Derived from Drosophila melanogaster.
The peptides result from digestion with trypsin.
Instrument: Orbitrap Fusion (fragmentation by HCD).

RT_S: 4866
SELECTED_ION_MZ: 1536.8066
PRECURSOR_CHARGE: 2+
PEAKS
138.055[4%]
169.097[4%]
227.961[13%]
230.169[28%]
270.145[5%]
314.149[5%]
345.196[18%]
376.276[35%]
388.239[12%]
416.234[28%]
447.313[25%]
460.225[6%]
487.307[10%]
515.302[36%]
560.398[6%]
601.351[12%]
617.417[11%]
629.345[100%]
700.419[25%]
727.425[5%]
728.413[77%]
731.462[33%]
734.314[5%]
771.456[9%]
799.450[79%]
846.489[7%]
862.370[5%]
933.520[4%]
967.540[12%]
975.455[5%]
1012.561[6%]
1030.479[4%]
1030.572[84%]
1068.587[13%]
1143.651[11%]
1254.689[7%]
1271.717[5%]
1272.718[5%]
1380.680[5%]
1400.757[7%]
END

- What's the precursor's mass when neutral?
  By the relation M = (m/z − 1.00728) × 2, M is 3071.599 Da.

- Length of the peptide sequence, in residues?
  It contains 25 residues.

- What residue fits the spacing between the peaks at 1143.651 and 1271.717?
  Here the gap is 128.066, a match for glutamine (Q) with its residue mass of 128.059.

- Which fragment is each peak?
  [(376.28, "y1 +K[+229.1629]"), (447.31, "y2 +A"), (560.40, "y3 +L"), (617.42, "y4 +G"), (731.46, "y5 +N"), (846.49, "y6 +D"), (933.52, "y7 +S"), (1030.57, "y8 +P"), (1143.65, "y9 +L"), (1271.72, "y10 +Q"), (1400.76, "y11 +E"), (345.20, "b1 +[+229.1629]-D"), (416.23, "b2 +A"), (515.30, "b3 +V"), (629.35, "b4 +N"), (728.41, "b5 +V"), (799.45, "b6 +A"), (967.54, "b8 +PA"), (1068.59, "b9 +T"), (1012.56, "y8-H2O"), (1254.69, "y10-NH3"), (388.24, "a2"), (487.31, "a3"), (601.35, "a4"), (700.42, "a5"), (771.46, "a6"), (169.10, "internal-AP"), (270.15, "internal-PAT"), (734.31, "internal-PSFSWE"), (230.17, "cleaved tag"), (1272.72, "y10 M+1")]

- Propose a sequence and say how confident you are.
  {"[+229.1629]-DAVNVAPATPSFSWEQLPSDNGLAK[+229.1629]": 0.99}

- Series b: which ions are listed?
  b1, b2, b3, b4, b5, b6, b8 and b9.